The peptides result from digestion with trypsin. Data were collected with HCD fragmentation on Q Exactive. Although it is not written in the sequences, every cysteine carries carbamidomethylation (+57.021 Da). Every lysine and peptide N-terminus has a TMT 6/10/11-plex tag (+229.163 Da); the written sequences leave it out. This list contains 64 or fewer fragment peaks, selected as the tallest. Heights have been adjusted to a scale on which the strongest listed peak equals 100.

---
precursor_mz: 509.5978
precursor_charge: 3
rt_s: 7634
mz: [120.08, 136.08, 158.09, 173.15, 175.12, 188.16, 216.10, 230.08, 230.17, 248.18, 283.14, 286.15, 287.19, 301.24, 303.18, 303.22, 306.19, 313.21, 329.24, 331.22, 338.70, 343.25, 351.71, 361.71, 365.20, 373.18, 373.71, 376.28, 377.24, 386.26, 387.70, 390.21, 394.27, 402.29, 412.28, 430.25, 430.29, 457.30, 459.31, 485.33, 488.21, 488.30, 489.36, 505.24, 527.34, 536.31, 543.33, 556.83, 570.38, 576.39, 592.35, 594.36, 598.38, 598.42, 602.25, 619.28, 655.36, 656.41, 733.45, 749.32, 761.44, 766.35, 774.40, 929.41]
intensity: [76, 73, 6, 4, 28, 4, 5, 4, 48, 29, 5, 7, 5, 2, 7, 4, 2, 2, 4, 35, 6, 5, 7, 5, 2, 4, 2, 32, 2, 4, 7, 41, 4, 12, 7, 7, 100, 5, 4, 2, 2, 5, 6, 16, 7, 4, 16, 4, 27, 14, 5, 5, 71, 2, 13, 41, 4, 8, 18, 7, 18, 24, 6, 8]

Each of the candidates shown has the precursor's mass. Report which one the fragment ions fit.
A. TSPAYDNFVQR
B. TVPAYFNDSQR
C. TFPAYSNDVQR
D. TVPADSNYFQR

Chosen: B (TVPAYFNDSQR). Matched ions (b and y): 3 for A, 12 for B, 3 for C and 7 for D.

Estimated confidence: 0.99
Interpreted peaks: b2 (430.29); imm. F (120.08); imm. Y (136.08); b4 (598.38); intact tag (230.17); y5 (619.28); y3 (390.21); b1 (331.22); y1 (175.12); a4 (570.38); y6 (766.35); b5 (761.44); a5 (733.45); y4 (505.24); y5-NH3 (602.25); a2 (402.29); y7 (929.41); y2-NH3 (286.15); b3 (527.34); y2 (303.18); b2-H2O (412.28); y6-NH3 (749.32); y1-NH3 (158.09); int. SQ (216.10); a1 (303.22); y3-NH3 (373.18); int. ND (230.08); y4-NH3 (488.21)